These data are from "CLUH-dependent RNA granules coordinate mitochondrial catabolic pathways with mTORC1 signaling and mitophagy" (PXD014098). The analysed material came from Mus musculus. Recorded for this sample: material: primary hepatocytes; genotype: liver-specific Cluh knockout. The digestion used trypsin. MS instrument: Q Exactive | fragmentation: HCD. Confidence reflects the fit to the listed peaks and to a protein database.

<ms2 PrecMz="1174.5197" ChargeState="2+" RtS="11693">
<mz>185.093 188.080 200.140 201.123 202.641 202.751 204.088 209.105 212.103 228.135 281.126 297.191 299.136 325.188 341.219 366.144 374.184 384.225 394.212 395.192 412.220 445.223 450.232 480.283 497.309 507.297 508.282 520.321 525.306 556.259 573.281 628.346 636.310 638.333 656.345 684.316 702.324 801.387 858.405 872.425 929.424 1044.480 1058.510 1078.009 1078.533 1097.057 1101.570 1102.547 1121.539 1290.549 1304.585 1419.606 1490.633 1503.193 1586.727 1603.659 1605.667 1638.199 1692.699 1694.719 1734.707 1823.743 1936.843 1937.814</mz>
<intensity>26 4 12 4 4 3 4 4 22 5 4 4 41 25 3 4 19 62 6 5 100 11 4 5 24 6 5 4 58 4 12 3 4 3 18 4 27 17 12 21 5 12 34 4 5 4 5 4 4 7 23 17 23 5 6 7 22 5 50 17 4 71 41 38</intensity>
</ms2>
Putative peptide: SPNIIMSDADMDWAVEQAHFA
Reliability: confident
Molecular formula: C102H150N26O34S2
Calculated monoisotopic mass: 2347.0249 Da
Precursor error: -0.0 ppm
Bond coverage: 16 of 20
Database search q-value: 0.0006
Organism: Mus musculus
Neutral mass: 2347.025 Da
Termini: one end was not made by the enzyme
Interpreted peaks:
412.220 b4
1823.743 y16
384.225 a4
525.306 b5
1692.699 y15
1936.843 y17
299.136 b3
1058.510 y9
702.324 y6
185.093 b2
325.188 internal-PNI
497.309 a5
1304.585 y11
1490.633 y13
212.103 internal-PN
1605.667 y14
872.425 y8
374.184 y3
656.345 b6
1419.606 y12
801.387 y7
200.140 internal-NI-CO
573.281 y5
858.405 b8
1044.480 b10
445.223 y4
1290.549 b12
507.297 b5-H2O
394.212 b4-H2O
508.282 b5-NH3
228.135 internal-NI
395.192 b4-NH3
281.126 b3-H2O
684.316 y6-H2O
209.105 internal-AH
556.259 y5-NH3
638.333 b6-H2O
341.219 internal-NII